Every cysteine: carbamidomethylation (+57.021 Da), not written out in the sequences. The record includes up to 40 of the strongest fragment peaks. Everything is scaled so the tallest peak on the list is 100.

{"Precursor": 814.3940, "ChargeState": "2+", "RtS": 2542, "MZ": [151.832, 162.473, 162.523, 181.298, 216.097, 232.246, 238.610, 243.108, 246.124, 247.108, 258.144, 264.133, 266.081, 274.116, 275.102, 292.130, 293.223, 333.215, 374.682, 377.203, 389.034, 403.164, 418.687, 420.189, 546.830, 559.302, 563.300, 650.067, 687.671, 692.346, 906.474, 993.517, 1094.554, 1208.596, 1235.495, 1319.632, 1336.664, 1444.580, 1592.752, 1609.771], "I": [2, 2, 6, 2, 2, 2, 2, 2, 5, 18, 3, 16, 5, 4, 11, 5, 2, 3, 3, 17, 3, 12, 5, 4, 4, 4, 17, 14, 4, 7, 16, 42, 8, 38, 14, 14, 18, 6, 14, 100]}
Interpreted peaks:
m/z 216.10: internal NT
m/z 243.11: internal QN
m/z 258.14: y_2-H2O
m/z 264.13: a_2
m/z 274.12: b_2-H2O
m/z 275.10: b_2-NH3
m/z 292.13: b_2
m/z 377.20: y_3
m/z 403.16: b_3-NH3
m/z 420.19: b_3
m/z 563.30: y_5
m/z 692.35: y_6
m/z 906.47: y_8
m/z 993.52: y_9
m/z 1094.55: y_10
m/z 1208.60: y_11
m/z 1319.63: y_12-NH3
m/z 1336.66: y_12
Possible identities:
- QYQNTSTLESVTEK, 0.99
Formula: C68H110N18O28 | Monoisotopic mass: 1626.7737 Da | Error: -0.2 ppm | Share of listed intensity explained: 52% | Backbone bonds with an ion: 8 of 13 | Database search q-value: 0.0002 | Observed mass: 1626.773 Da | Stretches of unproven order: Q1-Y2, T7-L8, S10-V11, T12-K14

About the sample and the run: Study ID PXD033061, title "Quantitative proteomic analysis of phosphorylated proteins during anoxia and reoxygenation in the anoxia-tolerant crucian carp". The sample derives from Carassius carassius. Recorded for this sample: material: brain; extract: phosphopeptides (TiO2 enrichment). Peptides were generated by digestion with trypsin. The peptides were measured on Q Exactive.